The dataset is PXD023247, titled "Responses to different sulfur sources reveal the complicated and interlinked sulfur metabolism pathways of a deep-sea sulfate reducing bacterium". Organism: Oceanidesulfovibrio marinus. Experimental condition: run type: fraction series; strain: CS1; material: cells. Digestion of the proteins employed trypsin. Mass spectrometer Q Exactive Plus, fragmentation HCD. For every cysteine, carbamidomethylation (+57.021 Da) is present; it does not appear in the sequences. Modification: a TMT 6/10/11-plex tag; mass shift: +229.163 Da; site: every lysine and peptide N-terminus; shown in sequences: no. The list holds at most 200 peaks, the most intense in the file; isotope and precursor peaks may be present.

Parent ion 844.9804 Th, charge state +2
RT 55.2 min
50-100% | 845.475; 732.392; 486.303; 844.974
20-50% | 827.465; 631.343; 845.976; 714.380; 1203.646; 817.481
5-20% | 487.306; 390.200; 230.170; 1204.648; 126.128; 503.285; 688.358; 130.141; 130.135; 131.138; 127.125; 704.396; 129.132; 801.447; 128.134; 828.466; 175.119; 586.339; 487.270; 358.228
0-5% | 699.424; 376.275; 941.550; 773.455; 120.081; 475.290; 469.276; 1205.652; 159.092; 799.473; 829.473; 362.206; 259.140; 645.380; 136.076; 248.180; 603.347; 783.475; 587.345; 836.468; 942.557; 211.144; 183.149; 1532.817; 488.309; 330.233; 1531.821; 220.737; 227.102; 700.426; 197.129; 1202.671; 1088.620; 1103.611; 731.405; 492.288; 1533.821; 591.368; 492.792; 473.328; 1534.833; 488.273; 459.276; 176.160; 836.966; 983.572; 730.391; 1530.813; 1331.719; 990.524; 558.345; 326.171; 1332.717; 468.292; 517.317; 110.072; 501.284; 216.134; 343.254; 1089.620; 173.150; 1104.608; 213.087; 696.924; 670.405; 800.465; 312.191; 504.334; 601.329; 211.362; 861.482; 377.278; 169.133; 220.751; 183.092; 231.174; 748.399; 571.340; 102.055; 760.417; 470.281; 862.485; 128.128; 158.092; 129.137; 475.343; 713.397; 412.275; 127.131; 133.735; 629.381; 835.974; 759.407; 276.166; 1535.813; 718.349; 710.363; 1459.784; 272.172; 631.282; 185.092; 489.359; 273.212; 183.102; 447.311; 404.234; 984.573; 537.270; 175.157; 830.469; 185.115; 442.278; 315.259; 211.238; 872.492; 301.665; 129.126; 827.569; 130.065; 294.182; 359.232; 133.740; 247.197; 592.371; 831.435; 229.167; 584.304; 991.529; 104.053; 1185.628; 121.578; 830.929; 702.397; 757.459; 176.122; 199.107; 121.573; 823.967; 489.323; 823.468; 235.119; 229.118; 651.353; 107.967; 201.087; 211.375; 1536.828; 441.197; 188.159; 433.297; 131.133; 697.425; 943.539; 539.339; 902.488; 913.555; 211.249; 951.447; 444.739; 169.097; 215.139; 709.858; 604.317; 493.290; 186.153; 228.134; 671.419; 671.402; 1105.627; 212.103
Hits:
1. QEVLEIFDPLTR	probable
Chemical formula: C74[13C]4H126N17[15N]O23
Mass error: +6.8 ppm
Intensity explained: 60%
Bond coverage: 10 of 11
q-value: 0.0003
Source protein: Lon protease (lon, A0ABX6NC79)
Organism: Oceanidesulfovibrio marinus
Observed mass: 1687.946 Da
Residues whose order the peaks leave open: P9-L10
Peak identities:
102.06,imm. E
120.08,imm. F
126.13,reporter ion
127.13,reporter ion
127.13,reporter ion
128.13,reporter ion
128.13,reporter ion
129.13,reporter ion
129.13,reporter ion
129.14,reporter ion
130.14,reporter ion
130.14,reporter ion
131.13,reporter ion
131.14,reporter ion
158.09,y(1)-NH3
175.12,y(1)
176.12,y(1) M+1
230.17,tag ion
231.17,tag ion M+1
259.14,y(2)-NH3
276.17,y(2)
294.18,internal PLT-H2O
312.19,internal PLT
326.17,internal DPL
330.23,a(1)
358.23,b(1)
359.23,b(1) M+1
390.20,internal EIF
459.28,a(2)
468.29,y(4)-H2O
469.28,y(4)-NH3
470.28,y(4)-NH3 M+1
486.30,y(4)
487.27,b(2)
487.31,y(4) M+1
488.27,b(2) M+1
488.31,y(4) M+2
503.29,internal LEIF
558.35,a(3)
584.30,y(5)-NH3
586.34,b(3)
587.35,b(3) M+1
601.33,y(5)
699.42,b(4)
700.43,b(4) M+1
730.39,y(6)-H2O
748.40,y(6)
835.97,precursor-H2O²⁺
836.47,precursor-NH3²⁺
836.97,precursor-NH3²⁺ M+1
844.97,precursor²⁺
845.48,precursor²⁺ M+1
845.98,precursor²⁺ M+2
861.48,y(7)
862.49,y(7) M+1
913.56,a(6)
941.55,b(6)
942.56,b(6) M+1
990.52,y(8)
991.53,y(8) M+1
1088.62,b(7)
1089.62,b(7) M+1
1103.61,y(9)
1104.61,y(9) M+1
1185.63,b(8)-H2O
1202.67,y(10)
1203.65,b(8)
1204.65,b(8) M+1
1205.65,b(8) M+2
1331.72,y(11)
1332.72,y(11) M+1